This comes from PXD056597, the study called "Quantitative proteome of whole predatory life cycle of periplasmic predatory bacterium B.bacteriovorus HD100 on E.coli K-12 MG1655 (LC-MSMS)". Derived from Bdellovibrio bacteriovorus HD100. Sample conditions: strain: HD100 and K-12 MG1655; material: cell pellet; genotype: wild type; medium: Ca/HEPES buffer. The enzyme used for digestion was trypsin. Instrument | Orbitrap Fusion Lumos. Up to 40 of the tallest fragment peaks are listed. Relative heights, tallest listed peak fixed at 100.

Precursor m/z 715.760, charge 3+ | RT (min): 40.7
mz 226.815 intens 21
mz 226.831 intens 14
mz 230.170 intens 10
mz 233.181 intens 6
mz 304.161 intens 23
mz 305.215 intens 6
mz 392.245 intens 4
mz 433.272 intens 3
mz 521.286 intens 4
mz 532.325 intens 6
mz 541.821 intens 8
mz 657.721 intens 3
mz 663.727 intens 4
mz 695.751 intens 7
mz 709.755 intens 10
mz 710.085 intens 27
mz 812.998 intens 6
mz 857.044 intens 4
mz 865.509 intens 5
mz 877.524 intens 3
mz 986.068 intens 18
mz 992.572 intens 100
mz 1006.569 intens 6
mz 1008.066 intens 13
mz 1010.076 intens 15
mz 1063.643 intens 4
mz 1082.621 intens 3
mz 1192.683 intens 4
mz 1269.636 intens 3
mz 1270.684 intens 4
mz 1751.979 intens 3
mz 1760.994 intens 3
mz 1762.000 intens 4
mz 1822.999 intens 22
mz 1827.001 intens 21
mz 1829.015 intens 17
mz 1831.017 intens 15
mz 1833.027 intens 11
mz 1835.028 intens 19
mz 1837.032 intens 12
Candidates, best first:
* [TMTpro]-SEK[TMTpro]EVVK[TMTpro]EER: 0.99
Modified residues: a TMTpro tag on the N-terminus, a TMTpro tag on K3 and a TMTpro tag on K7 | Elemental formula: C75[13C]21H164N18[15N]6O29 | Monoisotopic mass: 2144.2623 Da | Bond coverage: 8 of 9 | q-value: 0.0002 | Species: Bdellovibrio bacteriovorus | Order not shown by the fragments: none
Ion assignments: 304.161 y2, 305.215 cleaved tag, 392.245 b1, 521.286 b2, 532.325 y6^2, 541.821 b4^2, 709.755 parent-H2O^3, 710.085 parent-NH3^3, 812.998 y8^2, 857.044 b7^2, 865.509 y4, 877.524 y9^2, 986.068 b9^2, 1063.643 y6, 1082.621 b4, 1192.683 y7